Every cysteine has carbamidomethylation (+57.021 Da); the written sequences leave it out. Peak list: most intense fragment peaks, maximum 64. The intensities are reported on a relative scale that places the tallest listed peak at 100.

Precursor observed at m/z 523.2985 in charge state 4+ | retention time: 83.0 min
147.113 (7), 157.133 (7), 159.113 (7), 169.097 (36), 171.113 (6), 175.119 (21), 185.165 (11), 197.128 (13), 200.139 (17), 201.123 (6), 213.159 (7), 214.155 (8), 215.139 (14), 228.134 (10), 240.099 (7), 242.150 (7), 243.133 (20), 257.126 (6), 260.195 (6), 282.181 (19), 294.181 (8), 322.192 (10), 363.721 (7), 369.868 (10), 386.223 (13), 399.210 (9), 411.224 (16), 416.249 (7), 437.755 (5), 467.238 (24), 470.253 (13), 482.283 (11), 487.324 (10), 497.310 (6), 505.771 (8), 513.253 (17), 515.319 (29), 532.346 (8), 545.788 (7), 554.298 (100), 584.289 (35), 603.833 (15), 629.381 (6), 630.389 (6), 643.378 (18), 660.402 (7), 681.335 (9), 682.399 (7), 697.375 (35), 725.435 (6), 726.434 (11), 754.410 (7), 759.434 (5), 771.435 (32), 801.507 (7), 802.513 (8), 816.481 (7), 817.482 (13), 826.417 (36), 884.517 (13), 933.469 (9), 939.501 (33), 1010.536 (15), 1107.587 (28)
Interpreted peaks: 175.12 y1 +R | 399.21 y3 +SH | 513.25 y4 +N | 584.29 y5 +A | 697.38 y6 +L | 826.42 y7 +E | 939.50 y8 +L | 470.25 y8++ | 1010.54 y9 +A | 505.77 y9++ | 1107.59 y10 +P | 554.30 y10++ | 369.87 y10+++ | 603.83 y11++ +V | 416.25 b4 | 515.32 b5 +V | 643.38 b6 +Q | 322.19 b6++ | 771.44 b7 +Q | 386.22 b7++ | 884.52 b8 +I | 545.79 y10-NH3++ | 497.31 b5-H2O | 754.41 b7-NH3 | 487.32 a5 | 169.10 PA internal | 185.17 IV-CO internal | 197.13 VP internal | 200.14 VQ-CO internal | 201.12 IS internal | 213.16 IV internal | 214.16 QI-CO internal | 215.14 LE-CO internal | 228.13 VQ internal | 242.15 QI internal | 243.13 LE internal | 257.13 QQ internal | 282.18 PAL internal | 411.22 PALE internal
Rank 1: KISSVQQIVPALELANSHR (confidence 99%)
PTMs: none | Monoisotopic mass: 2089.1644 Da | Precursor mass error: +0.2 ppm | Intensity explained: 78% | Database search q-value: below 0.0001 | Protein's organism: Nematostella vectensis | Residues whose order the peaks leave open: K1-S4, S17-H18

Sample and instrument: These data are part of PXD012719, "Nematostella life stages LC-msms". The specimen is from Nematostella vectensis. The peptides come from proteins digested with trypsin. Instrument and fragmentation method: Q Exactive, HCD.